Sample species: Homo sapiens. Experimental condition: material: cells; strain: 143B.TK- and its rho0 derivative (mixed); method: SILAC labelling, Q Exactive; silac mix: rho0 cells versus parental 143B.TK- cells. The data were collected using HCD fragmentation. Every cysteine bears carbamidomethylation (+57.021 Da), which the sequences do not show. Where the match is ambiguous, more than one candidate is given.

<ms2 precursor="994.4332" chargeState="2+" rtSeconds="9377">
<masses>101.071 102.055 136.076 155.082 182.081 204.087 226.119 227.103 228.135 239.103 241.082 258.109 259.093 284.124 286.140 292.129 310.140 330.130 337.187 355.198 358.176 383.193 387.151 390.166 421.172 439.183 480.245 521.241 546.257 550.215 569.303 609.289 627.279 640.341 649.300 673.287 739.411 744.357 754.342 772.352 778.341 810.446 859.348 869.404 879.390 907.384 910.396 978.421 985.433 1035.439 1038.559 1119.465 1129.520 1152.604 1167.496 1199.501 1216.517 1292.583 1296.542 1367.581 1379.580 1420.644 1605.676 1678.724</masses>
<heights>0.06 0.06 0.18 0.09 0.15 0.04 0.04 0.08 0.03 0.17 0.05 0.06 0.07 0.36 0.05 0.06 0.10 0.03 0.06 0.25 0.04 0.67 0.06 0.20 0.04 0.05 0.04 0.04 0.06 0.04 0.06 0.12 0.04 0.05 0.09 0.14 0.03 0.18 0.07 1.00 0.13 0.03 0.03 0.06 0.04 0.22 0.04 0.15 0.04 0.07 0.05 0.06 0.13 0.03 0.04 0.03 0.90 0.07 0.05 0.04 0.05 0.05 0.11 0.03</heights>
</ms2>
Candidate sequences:
1. PGEVPEYPPYYQEEAGY (99%)
Mods: none; Elemental formula: C93H122N18O31; Theoretical neutral mass: 1986.8523 Da; Precursor mass error: -0.2 ppm; Cleavages seen: 14 of 16; Species: Homo sapiens; Observed mass: 1986.852 Da; Order not fixed by the main ion series: P1-G2, P9-Y10
Ions assigned: {"101.071": "Imm-Q", "102.055": "Imm-E", "136.076": "Imm-Y", "155.082": "b2", "182.081": "y1", "227.103": "internal PE", "239.103": "y2", "241.082": "internal EE-H2O", "258.109": "internal QE", "259.093": "internal EE", "284.124": "b3", "286.140": "internal GEV", "292.129": "y3-H2O", "310.140": "y3", "330.130": "internal EEA", "355.198": "a4", "358.176": "internal YPP", "383.193": "b4", "387.151": "internal QEE", "390.166": "internal PEY", "421.172": "y4-H2O", "439.183": "y4", "480.245": "b5", "521.241": "internal YPPY", "550.215": "y5-H2O", "609.289": "b6", "649.300": "internal PPYYQ", "744.357": "a7", "754.342": "b7-H2O", "772.352": "b7", "778.341": "internal PPYYQE", "859.348": "y7", "869.404": "b8", "985.433": "parent-H2O(2+)", "1119.465": "y9", "1129.520": "b10", "1199.501": "y10-NH3", "1216.517": "y10", "1292.583": "b11", "1379.580": "y11", "1420.644": "b12", "1605.676": "y13", "1678.724": "b14"}